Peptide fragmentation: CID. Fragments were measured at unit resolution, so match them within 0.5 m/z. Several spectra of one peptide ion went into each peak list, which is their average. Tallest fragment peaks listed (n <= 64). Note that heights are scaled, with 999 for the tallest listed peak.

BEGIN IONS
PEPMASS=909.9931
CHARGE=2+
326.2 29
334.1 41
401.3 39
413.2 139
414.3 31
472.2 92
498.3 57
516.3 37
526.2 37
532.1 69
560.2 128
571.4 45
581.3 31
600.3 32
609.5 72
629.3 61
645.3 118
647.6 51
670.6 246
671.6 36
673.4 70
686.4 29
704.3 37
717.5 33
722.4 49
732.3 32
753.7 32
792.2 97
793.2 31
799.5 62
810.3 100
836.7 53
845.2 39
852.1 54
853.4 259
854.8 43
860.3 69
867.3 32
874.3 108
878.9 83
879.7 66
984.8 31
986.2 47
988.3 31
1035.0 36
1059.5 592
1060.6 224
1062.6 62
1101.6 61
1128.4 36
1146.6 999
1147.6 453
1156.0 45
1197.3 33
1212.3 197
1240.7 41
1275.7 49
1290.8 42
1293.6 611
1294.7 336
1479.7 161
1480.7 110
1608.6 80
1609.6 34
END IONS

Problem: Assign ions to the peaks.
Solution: 401.3 (y3 +ILR) | 472.2 (y4 +A) | 571.4 (y5 +V) | 799.5 (y7 +EV) | 1059.5 (y9 +YP) | 1146.6 (y10 +S) | 1293.6 (y11 +F) | 1479.7 (y12 +W) | 853.4 (y14^2 +PE) | 526.2 (b4) | 1275.7 (y11-H2O) | 498.3 (a4) | 645.3 (a5) | 732.3 (a6) | 1060.6 (y9 13C) | 1147.6 (y10 13C) | 1294.7 (y11 13C) | 1480.7 (y12 13C)

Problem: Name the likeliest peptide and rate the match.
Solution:
* IPEWFSYPEVVAILR, confident, 99%

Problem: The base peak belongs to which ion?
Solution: At m/z 1146.6: y10, corresponding to the last 10 residues (SYPEVVAILR), charge 1+.

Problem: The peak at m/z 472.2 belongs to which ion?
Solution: The ion y4 gives the peak at m/z 472.2; it corresponds to the last 4 residues (AILR), charge 1+.

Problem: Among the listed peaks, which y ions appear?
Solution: y3, y4, y5, y7, y9, y10, y11, y12 and y14.

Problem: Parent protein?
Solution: Sulfate adenylyltransferase (sua1, P78937), residues 368 to 382.